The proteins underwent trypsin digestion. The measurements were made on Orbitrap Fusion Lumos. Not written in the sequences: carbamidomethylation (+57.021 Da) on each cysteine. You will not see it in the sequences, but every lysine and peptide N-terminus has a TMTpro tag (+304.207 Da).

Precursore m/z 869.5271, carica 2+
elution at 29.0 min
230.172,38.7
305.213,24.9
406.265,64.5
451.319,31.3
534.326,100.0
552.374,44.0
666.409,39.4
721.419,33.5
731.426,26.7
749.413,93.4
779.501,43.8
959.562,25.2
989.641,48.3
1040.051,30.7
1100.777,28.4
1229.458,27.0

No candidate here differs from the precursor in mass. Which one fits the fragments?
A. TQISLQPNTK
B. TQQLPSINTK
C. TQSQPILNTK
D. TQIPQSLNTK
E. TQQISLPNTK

The answer is C, TQSQPILNTK. Matched b and y ions stand at 5 for A, 7 for B, 9 for C, 7 for D and 5 for E.

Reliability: 99%
Peak assignments: b1 406.27; y1 451.32; b2 534.33; y2 552.37; y3 666.41; a4 721.42; b4 749.41; y4 779.50; b6 959.56; y6 989.64